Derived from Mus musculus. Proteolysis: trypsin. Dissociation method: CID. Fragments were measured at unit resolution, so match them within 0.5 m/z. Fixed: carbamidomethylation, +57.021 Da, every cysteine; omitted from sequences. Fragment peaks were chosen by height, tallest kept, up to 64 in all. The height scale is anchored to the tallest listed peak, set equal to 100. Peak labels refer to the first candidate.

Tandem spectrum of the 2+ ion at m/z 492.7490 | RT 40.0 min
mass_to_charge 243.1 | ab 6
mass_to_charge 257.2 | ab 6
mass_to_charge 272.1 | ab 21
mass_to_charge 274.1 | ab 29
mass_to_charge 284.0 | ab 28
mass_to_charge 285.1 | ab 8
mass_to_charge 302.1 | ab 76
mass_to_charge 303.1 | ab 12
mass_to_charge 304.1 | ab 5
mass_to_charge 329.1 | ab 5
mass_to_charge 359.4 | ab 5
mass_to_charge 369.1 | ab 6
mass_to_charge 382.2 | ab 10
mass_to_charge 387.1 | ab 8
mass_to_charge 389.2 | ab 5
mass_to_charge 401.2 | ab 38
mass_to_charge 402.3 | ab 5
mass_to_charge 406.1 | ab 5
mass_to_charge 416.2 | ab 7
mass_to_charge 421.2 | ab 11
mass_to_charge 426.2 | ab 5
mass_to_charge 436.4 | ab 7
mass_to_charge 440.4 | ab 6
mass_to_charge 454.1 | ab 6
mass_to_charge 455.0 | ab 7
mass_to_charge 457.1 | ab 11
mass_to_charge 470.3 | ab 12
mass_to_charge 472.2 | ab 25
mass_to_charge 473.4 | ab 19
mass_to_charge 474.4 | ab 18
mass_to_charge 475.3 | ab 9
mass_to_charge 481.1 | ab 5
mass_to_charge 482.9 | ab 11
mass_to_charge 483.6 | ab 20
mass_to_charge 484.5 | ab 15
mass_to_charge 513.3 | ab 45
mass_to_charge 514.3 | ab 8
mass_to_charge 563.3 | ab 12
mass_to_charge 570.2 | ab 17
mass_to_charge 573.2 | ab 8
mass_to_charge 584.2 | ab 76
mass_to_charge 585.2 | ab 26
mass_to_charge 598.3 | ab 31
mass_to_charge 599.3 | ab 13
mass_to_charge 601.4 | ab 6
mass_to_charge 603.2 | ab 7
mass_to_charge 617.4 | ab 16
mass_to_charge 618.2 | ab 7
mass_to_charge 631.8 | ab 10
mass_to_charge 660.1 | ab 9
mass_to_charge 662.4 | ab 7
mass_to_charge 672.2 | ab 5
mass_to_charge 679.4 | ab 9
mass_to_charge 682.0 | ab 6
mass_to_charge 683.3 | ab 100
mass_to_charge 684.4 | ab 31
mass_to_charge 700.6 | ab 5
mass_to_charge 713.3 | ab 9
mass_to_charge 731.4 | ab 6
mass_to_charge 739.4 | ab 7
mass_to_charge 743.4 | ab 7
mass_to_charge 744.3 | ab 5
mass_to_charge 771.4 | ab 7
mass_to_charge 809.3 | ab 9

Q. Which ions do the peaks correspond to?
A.
y4^2	257.2
a2	274.1
b2-18	284.0
b2	302.1
y3	382.2
b3	401.2
b3 13C	402.3
b4-18	454.1
b4	472.2
parent-18^2	483.6
y4	513.3
y4 13C	514.3
y5	584.2
b5	603.2
y6	683.3
y6 13C	684.4
b6-18	713.3
b6	731.4

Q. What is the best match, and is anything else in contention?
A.
1. DWVAMQTK(+6)	0.99